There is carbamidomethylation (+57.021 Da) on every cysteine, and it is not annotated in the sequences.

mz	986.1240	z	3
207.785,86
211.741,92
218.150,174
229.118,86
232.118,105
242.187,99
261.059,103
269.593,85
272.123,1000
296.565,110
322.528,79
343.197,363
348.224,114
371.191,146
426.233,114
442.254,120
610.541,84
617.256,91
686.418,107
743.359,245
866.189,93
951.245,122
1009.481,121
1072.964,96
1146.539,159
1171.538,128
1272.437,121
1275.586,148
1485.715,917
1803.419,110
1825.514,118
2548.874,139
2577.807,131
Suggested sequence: VGDVMDTEFSGFSVPLEHSFEVDDVAK
Confidence: 90%
Molecular formula: C131H194N30O46S | Calculated monoisotopic mass: 2955.3484 Da | Error: +0.6 ppm | From protein: ER membrane protein complex subunit 10 (emc10, A0A671XJ93) | Protein's organism: Sparus aurata
Assignments: b3 at 272.12 | y13 at 1485.72 | a4 at 343.20 | y13++ at 743.36 | y2 at 218.15 | y10 at 1146.54 | y11 at 1275.59 | b4 at 371.19 | y9 at 1009.48 | b6 at 617.26 | internal-EV at 229.12

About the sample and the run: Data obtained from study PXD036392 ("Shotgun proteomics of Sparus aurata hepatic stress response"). Source organism: Sparus aurata. Sample details: material: liver; trial: overcrowding; time: 54 days. Digestion enzyme: trypsin. Acquired on Q Exactive.